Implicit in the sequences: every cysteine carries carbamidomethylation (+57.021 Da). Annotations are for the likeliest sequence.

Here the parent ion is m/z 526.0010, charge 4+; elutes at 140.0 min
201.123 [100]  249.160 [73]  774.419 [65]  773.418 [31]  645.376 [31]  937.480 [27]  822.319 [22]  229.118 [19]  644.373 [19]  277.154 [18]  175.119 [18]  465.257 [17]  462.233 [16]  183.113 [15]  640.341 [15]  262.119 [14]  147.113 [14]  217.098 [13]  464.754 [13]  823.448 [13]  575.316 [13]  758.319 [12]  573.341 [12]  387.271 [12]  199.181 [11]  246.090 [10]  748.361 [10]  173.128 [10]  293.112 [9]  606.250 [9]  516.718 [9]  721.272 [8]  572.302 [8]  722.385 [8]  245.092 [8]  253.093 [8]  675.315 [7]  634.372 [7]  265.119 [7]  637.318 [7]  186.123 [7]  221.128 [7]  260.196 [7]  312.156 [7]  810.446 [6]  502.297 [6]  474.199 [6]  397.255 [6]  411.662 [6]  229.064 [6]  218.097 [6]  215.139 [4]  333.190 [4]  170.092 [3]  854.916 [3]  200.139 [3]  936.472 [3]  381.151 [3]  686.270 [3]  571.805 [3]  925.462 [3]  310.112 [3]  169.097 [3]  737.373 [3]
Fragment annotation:
147.11: y1 +K
260.20: y2 +L
397.26: y3 +H
640.34: y5 +NE
810.45: y7 +GI
748.36: y13²⁺
854.92: y15²⁺ +NV
262.12: b2 +FN
245.09: b2-NH3
Ranked matches:
  FNMNVSDRDPN[+0.9840]GINEHLK (prob. 85%)
  anything else (prob. 15%)
Mods: deamidation on N11
Theoretical neutral mass: 2099.9695 Da
Mass error: +2.6 ppm
Matched intensity: 10%
Cleavages seen: 8 of 17
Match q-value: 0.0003
Observed mass: 2099.975 Da

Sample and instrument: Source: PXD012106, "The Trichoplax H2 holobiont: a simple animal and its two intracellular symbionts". Species of origin: Trichoplax sp. H2. Sample conditions: material: whole animals. Proteolysis was carried out with trypsin. Acquired on Q Exactive with HCD.